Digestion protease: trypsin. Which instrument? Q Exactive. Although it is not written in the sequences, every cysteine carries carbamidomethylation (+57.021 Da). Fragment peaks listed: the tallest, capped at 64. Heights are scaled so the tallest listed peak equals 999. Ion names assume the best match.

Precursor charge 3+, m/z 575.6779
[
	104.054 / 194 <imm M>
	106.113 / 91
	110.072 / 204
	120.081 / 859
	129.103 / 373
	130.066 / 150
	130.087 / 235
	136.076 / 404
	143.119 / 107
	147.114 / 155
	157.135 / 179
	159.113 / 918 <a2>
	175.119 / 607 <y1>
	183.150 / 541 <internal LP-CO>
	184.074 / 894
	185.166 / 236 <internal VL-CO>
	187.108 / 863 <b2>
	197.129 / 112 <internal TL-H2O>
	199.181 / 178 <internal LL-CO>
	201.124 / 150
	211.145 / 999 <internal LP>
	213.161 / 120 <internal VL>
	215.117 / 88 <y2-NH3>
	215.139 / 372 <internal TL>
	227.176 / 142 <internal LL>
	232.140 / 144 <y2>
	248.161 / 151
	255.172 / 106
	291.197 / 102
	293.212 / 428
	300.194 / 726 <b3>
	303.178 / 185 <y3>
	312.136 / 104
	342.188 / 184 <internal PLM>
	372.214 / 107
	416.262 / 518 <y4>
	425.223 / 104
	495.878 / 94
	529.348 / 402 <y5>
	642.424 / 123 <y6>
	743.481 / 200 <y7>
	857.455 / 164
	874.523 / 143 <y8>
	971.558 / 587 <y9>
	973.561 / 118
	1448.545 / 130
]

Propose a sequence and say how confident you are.
SVLLPLMPMTLLLAGR [0.99]

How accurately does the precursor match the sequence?
With a calculated m/z of 575.6770, the error comes to +1.5 ppm.

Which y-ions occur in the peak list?
y1, y2, y3, y4, y5, y6, y7, y8 and y9.